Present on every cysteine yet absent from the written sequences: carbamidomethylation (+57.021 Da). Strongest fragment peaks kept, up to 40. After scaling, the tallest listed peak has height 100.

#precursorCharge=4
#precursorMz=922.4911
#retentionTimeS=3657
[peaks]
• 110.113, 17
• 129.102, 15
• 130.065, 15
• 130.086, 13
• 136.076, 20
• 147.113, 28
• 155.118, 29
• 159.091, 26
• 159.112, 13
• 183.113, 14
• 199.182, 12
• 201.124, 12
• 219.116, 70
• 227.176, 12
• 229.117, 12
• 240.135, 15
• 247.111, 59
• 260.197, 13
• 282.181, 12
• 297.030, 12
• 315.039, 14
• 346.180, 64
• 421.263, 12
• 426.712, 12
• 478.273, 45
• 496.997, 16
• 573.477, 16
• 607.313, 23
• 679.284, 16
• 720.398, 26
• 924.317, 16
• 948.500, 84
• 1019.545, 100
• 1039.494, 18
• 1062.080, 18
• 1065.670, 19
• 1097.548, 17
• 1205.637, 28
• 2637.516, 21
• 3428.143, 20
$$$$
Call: M(+15.99)VVESAYEVIKLKGYTNWAIGLSVADLIESMLK - strong, 90%
PTMs: oxidation on M1
Formula: C168H272N38O50S2
Precursor error: +0.1 ppm
Explained intensity: 69%
Backbone bonds with an ion: 10 of 32
Protein's organism: Homo sapiens
Measured neutral mass: 3685.935 Da
Residues whose order the peaks leave open: M1-V2, E4-L22, S23-V24, D26-L27, S30-M31
Peak identities:
  147.11 y1
  260.20 y2
  478.27 y4
  607.31 y5
  720.40 y6
  948.50 y8
  1019.55 y9
  1205.64 y11
  247.11 b2
  346.18 b3
  129.10 y1-H2O
  130.09 y1-NH3
  183.11 b2-CH4SO
  282.18 b3-CH4SO
  219.12 a2
  199.18 LI-CO internal
  201.12 LS internal
  227.18 LI internal
  229.12 VE internal
  136.08 imm Y
  159.09 imm W

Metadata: Organism of origin: Homo sapiens. The peptides come from proteins digested with trypsin. Dissociation method: HCD.